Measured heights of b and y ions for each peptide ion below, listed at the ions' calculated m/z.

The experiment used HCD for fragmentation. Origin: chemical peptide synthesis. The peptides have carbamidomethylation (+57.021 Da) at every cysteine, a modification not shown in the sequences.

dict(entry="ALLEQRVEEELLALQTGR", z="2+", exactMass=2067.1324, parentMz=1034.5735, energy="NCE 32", productMz=np.array([175.119, 185.128, 298.213, 333.188, 461.247, 574.331, 599.309, 645.368, 655.851, 711.415, 712.393, 758.452, 821.450, 871.536, 939.526, 1000.579, 1068.568, 1129.621, 1197.611, 1258.664, 1310.695, 1357.732, 1494.816]), height=np.array([23, 5, 4, 4, 5, 6, 6, 15, 16, 4, 4, 5, 100, 20, 18, 19, 21, 29, 12, 14, 12, 12, 5]), ion=["y1", "b2", "b3", "y3", "y4", "y5", "b10^2", "y6", "b11^2", "b6", "b12^2", "y7", "y14^2", "y8", "b8", "y9", "b9", "y10", "b10", "y11", "b11", "y12", "b13"])

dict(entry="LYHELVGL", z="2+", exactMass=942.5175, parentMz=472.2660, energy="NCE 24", productMz=np.array([132.102, 189.123, 288.192, 328.674, 378.208, 406.719, 414.214, 543.256, 656.340, 667.377, 755.409, 812.430, 830.441]), height=np.array([32, 100, 8, 1, 2, 3, 4, 15, 46, 2, 91, 40, 3]), ion=["y1", "y2", "y3", "b5^2", "b6^2", "b7^2", "b3", "b4", "b5", "y6", "b6", "b7", "y7"])

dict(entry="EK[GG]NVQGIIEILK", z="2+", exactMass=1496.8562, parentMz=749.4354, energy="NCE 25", productMz=np.array([147.113, 260.197, 372.188, 373.281, 486.231, 502.324, 563.299, 585.299, 615.408, 619.841, 676.383, 684.914, 713.358, 728.492, 785.513, 883.463, 913.572, 996.547, 1012.640, 1125.590, 1126.683, 1238.674, 1351.758]), height=np.array([21, 34, 37, 17, 20, 35, 9, 18, 37, 5, 3, 16, 14, 9, 100, 10, 97, 8, 38, 11, 89, 13, 7]), ion=["y1", "y2", "b2", "y3", "b3", "y4", "b9^2", "b4", "y5", "b10^2", "b11^2", "y11^2", "b5", "y6", "y7", "b7", "y8", "b8", "y9", "b9", "y10", "b10", "b11"])

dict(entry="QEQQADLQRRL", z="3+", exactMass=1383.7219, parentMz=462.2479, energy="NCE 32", productMz=np.array([132.102, 258.108, 286.685, 288.203, 343.227, 386.167, 400.741, 436.259, 500.288, 549.270, 564.318, 628.839]), height=np.array([1, 11, 24, 4, 100, 4, 30, 87, 93, 1, 91, 33]), ion=["y1", "b2", "y4^2", "y2", "y5^2", "b3", "y6^2", "y7^2", "y8^2", "b9^2", "y9^2", "y10^2"])

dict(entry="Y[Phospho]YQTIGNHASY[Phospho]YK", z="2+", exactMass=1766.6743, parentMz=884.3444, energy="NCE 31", productMz=np.array([147.113, 310.176, 407.100, 535.159, 636.207, 640.238, 711.275, 848.334, 1019.398, 1132.482, 1233.530]), height=np.array([13, 11, 10, 11, 17, 14, 18, 10, 100, 29, 36]), ion=["y1", "y2", "b2", "b3", "b4", "y4", "y5", "y6", "y8", "y9", "y10"])

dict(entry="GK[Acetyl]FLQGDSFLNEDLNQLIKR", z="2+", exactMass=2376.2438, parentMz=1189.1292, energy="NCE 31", productMz=np.array([175.119, 228.134, 303.214, 375.203, 416.298, 488.287, 529.382, 616.345, 657.441, 771.484, 795.436, 881.460, 884.568, 945.489, 999.595, 1002.031, 1075.566, 1128.637, 1242.680, 1355.764, 1502.833, 1589.865, 1704.891, 1761.913]), height=np.array([37, 100, 28, 99, 18, 28, 14, 4, 6, 16, 7, 12, 42, 19, 23, 18, 21, 23, 55, 31, 22, 39, 12, 38]), ion=["y1", "b2", "y2", "b3", "y3", "b4", "y4", "b5", "y5", "y6", "y13^2", "y15^2", "y7", "y16^2", "y8", "y17^2", "y18^2", "y9", "y10", "y11", "y12", "y13", "y14", "y15"])

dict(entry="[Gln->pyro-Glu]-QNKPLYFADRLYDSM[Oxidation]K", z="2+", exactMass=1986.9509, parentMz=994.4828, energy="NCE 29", productMz=np.array([147.113, 294.148, 354.177, 381.180, 451.230, 496.207, 564.314, 659.271, 665.351, 712.829, 727.377, 746.883, 804.396, 817.898, 847.912, 874.446, 881.945, 921.430, 928.456, 945.483, 1043.483, 1060.510, 1114.520, 1216.611, 1261.588, 1329.695, 1424.651, 1492.758, 1537.736, 1607.785, 1634.788, 1694.817]), height=np.array([15, 18, 19, 100, 19, 23, 48, 12, 3, 3, 45, 5, 29, 66, 16, 16, 18, 31, 33, 8, 15, 36, 30, 10, 53, 10, 39, 19, 7, 66, 32, 5]), ion=["y1", "y2", "b3", "y3", "b4", "y4", "b5", "y5", "b11^2", "y11^2", "b6", "b12^2", "b13^2", "y13^2", "b14^2", "b7", "y14^2", "b15^2", "y7", "b8", "y8", "b9", "y9", "b10", "y10", "b11", "y11", "b12", "y12", "b13", "y13", "b14"])

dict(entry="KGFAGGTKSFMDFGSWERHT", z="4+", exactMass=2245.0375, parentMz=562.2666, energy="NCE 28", productMz=np.array([120.066, 207.116, 257.124, 364.677, 408.193, 413.226, 417.727, 436.704, 491.261, 510.238, 518.272, 542.268, 567.752, 614.295, 614.946, 619.320, 633.272, 638.625, 663.981, 687.648, 706.655, 706.806, 709.667, 716.340, 728.347, 747.415, 750.322, 759.856, 814.370, 815.379, 872.401, 921.915, 957.434]), height=np.array([100, 26, 11, 21, 32, 16, 11, 16, 11, 79, 11, 37, 21, 84, 11, 26, 42, 21, 16, 21, 89, 21, 21, 21, 37, 16, 58, 11, 11, 16, 21, 11, 16]), ion=["y1", "y3^2", "y2", "y5^2", "y6^2", "y3", "b9^2", "y7^2", "b10^2", "y8^2", "b6", "y4", "y9^2", "b12^2", "y16^3", "b7", "y10^2", "y17^3", "b18^3", "y18^3", "y19^3", "y11^2", "b19^3", "b14^2", "y5", "b8", "y12^2", "b15^2", "y13^2", "y6", "y7", "y16^2", "y17^2"])

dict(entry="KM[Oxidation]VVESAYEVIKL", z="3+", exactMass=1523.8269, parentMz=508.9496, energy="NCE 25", productMz=np.array([132.102, 236.678, 260.197, 276.138, 301.200, 302.162, 345.678, 373.281, 375.206, 381.197, 382.731, 418.250, 461.766, 462.728, 472.349, 474.274, 527.250, 576.784, 601.392, 603.317, 690.349, 761.386, 764.455, 835.492, 922.524, 924.450, 1053.492, 1152.561, 1265.645]), height=np.array([37, 2, 45, 1, 3, 5, 9, 27, 6, 9, 59, 3, 4, 7, 52, 19, 20, 13, 74, 20, 31, 100, 60, 7, 8, 15, 13, 9, 5]), ion=["y1", "y4^2", "y2", "b2", "y5^2", "b5^2", "b6^2", "y3", "b3", "b7^2", "y6^2", "y7^2", "y8^2", "b8^2", "y4", "b4", "b9^2", "b10^2", "y5", "b5", "b6", "b7", "y6", "y7", "y8", "b8", "b9", "b10", "b11"])